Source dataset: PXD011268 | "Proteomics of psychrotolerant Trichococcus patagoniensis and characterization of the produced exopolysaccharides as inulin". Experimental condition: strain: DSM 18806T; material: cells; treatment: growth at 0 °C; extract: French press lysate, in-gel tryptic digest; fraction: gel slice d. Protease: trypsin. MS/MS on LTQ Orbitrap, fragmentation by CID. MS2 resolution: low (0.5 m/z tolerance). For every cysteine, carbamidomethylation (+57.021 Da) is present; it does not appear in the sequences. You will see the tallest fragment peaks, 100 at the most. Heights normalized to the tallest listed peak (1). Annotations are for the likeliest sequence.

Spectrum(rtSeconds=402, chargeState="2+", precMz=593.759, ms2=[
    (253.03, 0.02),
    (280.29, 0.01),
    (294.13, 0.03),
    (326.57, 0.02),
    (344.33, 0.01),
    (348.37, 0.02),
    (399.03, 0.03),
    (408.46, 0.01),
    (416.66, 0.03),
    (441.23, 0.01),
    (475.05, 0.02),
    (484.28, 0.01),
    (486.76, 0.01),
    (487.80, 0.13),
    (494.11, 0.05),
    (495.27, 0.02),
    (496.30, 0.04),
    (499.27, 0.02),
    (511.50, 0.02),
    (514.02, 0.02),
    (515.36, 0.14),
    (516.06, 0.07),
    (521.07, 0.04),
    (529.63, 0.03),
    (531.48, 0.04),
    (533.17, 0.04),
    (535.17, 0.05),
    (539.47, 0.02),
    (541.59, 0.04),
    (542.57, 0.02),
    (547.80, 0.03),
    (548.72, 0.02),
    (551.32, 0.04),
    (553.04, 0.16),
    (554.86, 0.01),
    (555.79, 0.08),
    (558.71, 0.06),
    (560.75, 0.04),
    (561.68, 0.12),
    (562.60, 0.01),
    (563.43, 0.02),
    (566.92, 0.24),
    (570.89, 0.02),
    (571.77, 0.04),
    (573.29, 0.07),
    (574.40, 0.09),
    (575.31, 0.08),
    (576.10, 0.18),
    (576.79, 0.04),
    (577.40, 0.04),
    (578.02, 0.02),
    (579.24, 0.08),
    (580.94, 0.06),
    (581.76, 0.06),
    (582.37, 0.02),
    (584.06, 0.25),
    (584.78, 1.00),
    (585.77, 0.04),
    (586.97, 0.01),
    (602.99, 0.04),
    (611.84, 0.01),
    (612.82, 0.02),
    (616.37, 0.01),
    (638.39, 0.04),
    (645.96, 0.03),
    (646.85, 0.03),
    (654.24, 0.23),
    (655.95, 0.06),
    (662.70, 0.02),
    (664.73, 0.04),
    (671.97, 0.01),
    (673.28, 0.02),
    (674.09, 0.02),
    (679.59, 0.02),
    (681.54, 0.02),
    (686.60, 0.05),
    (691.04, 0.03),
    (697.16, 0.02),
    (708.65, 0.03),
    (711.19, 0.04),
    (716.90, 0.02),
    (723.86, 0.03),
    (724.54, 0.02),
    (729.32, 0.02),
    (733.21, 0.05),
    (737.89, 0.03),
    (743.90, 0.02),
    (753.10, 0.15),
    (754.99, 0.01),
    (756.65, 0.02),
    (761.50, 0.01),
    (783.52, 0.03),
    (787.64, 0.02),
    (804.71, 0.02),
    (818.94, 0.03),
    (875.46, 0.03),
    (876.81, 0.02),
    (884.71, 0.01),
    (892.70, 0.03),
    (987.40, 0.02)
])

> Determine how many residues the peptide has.
11 residues.

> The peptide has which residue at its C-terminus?
Lysine, K.

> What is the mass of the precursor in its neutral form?
Computed: 1185.503 Da. Method: (m/z − 1.00728) × 2.

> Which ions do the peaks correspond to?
{"y2": 294.13, "y5": 566.92, "y6": 654.24, "y7": 753.10, "y9": 987.40, "b5": 533.17, "b7": 691.04, "b5-NH3": 516.06, "precursor-H2O++": 584.78}

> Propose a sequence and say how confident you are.
QASM[+15.9949]VSASDM[+15.9949]K
Confidence: 99%